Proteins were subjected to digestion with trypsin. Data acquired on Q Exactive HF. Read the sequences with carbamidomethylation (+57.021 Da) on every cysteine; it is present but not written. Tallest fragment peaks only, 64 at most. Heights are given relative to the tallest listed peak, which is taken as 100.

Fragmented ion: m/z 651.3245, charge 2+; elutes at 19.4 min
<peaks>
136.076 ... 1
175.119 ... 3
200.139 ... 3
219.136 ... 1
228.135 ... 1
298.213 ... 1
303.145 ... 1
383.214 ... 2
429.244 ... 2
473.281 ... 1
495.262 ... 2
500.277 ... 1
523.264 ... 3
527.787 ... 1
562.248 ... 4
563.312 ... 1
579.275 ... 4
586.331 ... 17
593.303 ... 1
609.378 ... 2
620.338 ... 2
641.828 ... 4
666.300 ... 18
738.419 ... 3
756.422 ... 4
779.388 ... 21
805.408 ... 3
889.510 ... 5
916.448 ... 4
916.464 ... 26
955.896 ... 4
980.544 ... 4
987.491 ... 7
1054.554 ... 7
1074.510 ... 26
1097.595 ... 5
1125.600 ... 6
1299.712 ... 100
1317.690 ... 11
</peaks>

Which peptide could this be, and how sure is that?
NISAHISPCFR - 99%

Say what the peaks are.
ion	m/z
y1+	175.119
a2+	200.139
b2+	228.135
b5+	523.264
y4-NH3+	562.248
y4+	579.275
y5+	666.300
y6+	779.388
y7+	916.448
y8+	987.491
y9+	1074.510

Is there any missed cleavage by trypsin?
Zero.

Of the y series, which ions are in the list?
y1, y4, y5, y6, y7, y8 and y9.